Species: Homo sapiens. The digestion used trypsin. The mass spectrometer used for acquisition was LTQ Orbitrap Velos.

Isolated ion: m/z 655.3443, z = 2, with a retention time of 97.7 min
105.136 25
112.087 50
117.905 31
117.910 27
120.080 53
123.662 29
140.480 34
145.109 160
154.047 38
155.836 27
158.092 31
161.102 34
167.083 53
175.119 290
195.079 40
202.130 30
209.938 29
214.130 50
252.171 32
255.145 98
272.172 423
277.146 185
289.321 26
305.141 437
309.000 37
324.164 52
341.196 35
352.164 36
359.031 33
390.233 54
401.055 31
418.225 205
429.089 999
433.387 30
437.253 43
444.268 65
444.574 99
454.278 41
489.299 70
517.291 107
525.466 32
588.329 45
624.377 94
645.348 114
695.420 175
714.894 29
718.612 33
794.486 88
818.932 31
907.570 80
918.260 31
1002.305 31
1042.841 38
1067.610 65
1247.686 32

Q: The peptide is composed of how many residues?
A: Residues: 10.

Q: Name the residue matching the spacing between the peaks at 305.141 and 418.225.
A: Taking the difference yields 113.084, in agreement with leucine or isoleucine (L/I), residue mass 113.084.

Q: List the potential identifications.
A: [+144.1021]-C[+57.0215]LVAGLLS[+79.9663]PR 99%

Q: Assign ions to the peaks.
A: y1 (175.119) | y2 (272.172) | b1 (305.141) | b2 (418.225) | b3 (517.291) | b4 (588.329) | b5 (645.348) | y1-NH3 (158.092) | y2-NH3 (255.145) | y3-H3PO4 (341.196) | y4-H3PO4 (454.278) | y5-H2O^2 (324.164) | y6-H3PO4 (624.377) | y7-H3PO4 (695.420) | y8-H3PO4 (794.486) | y9-H3PO4 (907.570) | a1 (277.146) | a2 (390.233) | a3 (489.299) | imm(R-NH3) (112.087) | cleaved tag (145.109)